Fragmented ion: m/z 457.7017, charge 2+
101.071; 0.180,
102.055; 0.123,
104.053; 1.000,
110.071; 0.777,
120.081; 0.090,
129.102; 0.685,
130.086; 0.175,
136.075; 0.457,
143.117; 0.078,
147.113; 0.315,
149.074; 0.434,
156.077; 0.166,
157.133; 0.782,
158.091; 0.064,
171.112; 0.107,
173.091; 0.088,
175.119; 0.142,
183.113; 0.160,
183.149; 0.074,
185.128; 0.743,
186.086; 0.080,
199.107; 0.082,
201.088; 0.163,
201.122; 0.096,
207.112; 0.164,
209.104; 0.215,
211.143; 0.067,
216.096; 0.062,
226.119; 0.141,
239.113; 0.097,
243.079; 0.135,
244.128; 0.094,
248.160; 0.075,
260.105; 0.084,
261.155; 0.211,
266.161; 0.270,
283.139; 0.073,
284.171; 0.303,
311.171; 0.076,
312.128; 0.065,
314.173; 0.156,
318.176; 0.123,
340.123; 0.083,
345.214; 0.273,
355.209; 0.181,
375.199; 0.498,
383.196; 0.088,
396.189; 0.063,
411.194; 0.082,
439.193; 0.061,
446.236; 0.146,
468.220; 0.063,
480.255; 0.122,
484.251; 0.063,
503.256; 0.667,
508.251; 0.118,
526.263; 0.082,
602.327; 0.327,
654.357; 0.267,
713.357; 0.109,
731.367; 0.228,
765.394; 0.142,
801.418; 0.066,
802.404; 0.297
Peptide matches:
#1 GPGAQC[+45.9877]AHK: likely, 80%
Neutral mass: 913.389 Da
Annotated peaks:
- H immonium, 110.071
- y1-H2O, 129.102
- y1, 147.113
- y2, 284.171
- y2-H2O, 266.161
- y3, 355.209
- Q immonium, 101.071
- y1-NH3, 130.086
- b5, 411.194
- b4, 283.139

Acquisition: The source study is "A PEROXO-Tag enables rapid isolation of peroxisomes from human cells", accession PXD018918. Source species: Homo sapiens. The sample: strain: HEK293T; material: whole-cell lysate; extract: none (whole-cell digest); pool: Control-PEROXO and HA-PEROXO cells combined, high pH fractionated. Digestion enzyme: trypsin. The measurements were made on Q Exactive HF-X.